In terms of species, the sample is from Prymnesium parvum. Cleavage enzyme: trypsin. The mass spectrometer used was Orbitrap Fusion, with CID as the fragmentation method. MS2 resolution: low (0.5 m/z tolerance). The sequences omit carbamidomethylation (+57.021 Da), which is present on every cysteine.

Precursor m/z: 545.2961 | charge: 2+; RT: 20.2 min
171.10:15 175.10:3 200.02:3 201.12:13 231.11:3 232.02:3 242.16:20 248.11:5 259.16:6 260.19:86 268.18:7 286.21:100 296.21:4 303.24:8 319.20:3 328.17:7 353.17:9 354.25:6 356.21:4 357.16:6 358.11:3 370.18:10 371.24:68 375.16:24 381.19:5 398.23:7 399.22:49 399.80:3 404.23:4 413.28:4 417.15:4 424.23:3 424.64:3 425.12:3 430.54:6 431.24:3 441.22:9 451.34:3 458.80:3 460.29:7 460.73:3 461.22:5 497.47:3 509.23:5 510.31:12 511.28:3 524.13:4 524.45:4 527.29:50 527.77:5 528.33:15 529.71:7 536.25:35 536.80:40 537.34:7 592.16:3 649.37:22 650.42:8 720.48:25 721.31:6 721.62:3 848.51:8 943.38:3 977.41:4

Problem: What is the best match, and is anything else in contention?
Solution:
1. IGAQATSGTGVK, probability 0.98

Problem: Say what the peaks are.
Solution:
171.10 → b2
242.16 → b3
286.21 → y3-NH3
303.24 → y3
353.17 → b4-NH3
370.18 → b4
404.23 → y4
413.28 → a5
424.23 → b5-NH3
441.22 → b5
460.29 → y10²⁺
536.25 → prec-H2O²⁺
649.37 → y7
650.42 → y7 iso1
720.48 → y8
721.31 → y8 iso1
848.51 → y9

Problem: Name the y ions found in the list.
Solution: y3, y4, y7, y8, y9 and y10.

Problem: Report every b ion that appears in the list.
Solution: b2, b3, b4 and b5.

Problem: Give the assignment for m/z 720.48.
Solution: The peak at m/z 720.48 is the ion y8, which here means the last 8 residues (ATSGTGVK), charge 1+.

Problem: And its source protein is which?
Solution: CBM20 domain-containing protein (AB1Y20_023261, A0AB34JE74), residues 149 to 160.